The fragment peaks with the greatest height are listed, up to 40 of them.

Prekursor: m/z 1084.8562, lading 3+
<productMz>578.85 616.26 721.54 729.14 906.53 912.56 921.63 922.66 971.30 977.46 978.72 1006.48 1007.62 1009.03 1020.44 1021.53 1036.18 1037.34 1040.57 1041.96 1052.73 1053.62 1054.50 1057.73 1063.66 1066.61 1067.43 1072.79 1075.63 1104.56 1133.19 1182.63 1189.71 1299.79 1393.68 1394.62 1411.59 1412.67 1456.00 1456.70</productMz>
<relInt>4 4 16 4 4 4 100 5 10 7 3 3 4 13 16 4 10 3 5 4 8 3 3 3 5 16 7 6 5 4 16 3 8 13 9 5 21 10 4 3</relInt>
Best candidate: EVLGQQGYIGHGGDPSSEPTSPASTPSTRSPR
How sure: fairly confident
Mods: none | Chemical formula: C136H214N42O51 | Theoretical neutral mass: 3251.5443 Da | Precursor mass error: +0.8 ppm | Explained intensity: 65% | Bonds covered: 11 of 31 | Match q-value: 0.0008 | Precursor neutral mass: 3251.547 Da
Ion assignments: [(921.63, "y18²⁺"), (1411.59, "b14"), (1133.19, "y23²⁺ or b23²⁺"), (721.54, "y14²⁺"), (1009.03, "y30³⁺"), (1299.79, "y26²⁺"), (1036.18, "y21²⁺"), (1412.67, "b14 M+1"), (1393.68, "b14-H2O"), (1189.71, "y24²⁺"), (912.56, "y18-H2O²⁺"), (1007.62, "y20²⁺"), (1104.56, "y22²⁺"), (616.26, "y5"), (906.53, "b18²⁺"), (1041.96, "y31³⁺"), (578.85, "y11²⁺"), (1182.63, "b11")]

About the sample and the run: Conditions of this sample: run type: standard; material: synthetic tryptic peptide pool. Acquisition: CID on Orbitrap Fusion ETD. MS2 resolution: low (0.5 m/z tolerance). No biological sample was used; the peptides were synthesised.